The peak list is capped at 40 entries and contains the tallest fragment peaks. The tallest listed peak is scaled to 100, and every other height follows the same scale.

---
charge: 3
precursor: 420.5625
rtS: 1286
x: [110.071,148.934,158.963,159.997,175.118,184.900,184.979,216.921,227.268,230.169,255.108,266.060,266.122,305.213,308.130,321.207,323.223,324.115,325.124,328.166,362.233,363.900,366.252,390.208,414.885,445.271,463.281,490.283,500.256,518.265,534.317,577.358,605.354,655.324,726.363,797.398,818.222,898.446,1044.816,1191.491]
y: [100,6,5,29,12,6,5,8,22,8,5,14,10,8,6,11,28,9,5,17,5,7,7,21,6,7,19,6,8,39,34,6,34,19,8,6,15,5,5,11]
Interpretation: [TMTpro]-GTAAHQTNR 0.99
Modified residues: a TMTpro tag on the N-terminus; Calculated monoisotopic mass: 1258.6703 Da; Share of listed intensity explained: 63%; Taxon: Homo sapiens; Peptide ends: one end was not made by the enzyme
Peak labels: 175.118 = y1 +R, 390.208 = y3 +TN, 518.265 = y4 +Q, 655.324 = y5 +H, 328.166 = y5^2, 726.363 = y6 +A, 797.398 = y7 +A, 898.446 = y8 +T, 362.233 = b1 +[TMTpro]-G, 463.281 = b2 +T, 534.317 = b3 +A, 605.354 = b4 +A, 500.256 = y4-18, 445.271 = b2-18, 577.358 = a4, 414.885 = precursor-17^3, 266.122 = HQ internal, 110.071 = immonium H, 305.213 = intact tag

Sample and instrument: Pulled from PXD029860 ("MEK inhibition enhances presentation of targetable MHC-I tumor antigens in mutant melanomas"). Source organism: Homo sapiens. MHC-I peptide immunoprecipitation from melanoma cell lines treated with MEK inhibitors (binimetinib or trametinib), multiplexed quantitative LC-MS/MS on Orbitrap Q Exactive HF-X or Orbitrap Exploris 480. Sample details: strain: SK-MEL-28; material: melanoma cells. For digestion, trypsin was used. Data were collected with HCD fragmentation on Orbitrap Exploris 480.